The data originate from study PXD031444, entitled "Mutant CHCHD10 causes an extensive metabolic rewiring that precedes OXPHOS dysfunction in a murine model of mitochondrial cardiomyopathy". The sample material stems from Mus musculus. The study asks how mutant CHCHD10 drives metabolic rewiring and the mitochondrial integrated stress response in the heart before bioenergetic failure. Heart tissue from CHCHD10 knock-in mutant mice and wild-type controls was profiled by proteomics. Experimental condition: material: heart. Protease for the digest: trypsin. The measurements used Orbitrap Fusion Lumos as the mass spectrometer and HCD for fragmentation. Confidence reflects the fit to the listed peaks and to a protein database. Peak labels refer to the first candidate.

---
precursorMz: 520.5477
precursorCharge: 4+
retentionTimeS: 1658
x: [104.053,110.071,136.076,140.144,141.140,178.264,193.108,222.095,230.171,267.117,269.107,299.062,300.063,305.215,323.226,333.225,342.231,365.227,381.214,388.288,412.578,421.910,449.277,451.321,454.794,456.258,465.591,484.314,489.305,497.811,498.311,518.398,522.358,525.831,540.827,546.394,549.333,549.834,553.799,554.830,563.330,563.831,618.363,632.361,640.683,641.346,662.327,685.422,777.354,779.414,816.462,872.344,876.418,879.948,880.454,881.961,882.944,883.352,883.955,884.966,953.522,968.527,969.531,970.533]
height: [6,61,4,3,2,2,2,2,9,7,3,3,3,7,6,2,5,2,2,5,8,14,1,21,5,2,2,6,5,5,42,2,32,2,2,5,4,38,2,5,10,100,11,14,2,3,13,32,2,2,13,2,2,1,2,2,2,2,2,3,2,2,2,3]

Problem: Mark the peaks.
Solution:
ion	m/z
immonium M	104.053
immonium H	110.071
immonium Y	136.076
int(MH)	269.107
cleaved tag	305.215
b7+++	421.910
y1	451.321
b4++	454.794
b8+++	465.591
b5-H2O++	489.305
b5++	498.311
y2	522.358
b6-H2O++	554.830
b6++	563.831
b7++	632.361
y3	685.422
b9++	779.414
y4	816.462
y5	953.522

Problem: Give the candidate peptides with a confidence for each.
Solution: [TMTpro]-GK[TMTpro]GGSMHMYAK[TMTpro]
ID confidence: 0.99

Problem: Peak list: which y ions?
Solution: y1, y2, y3, y4 and y5.

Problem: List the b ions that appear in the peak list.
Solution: b4, b5, b6, b7, b8 and b9.

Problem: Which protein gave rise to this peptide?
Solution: Pyruvate dehydrogenase E1 component subunit alpha, somatic form, mitochondrial (Pdha1, P35486), residues 148 to 158.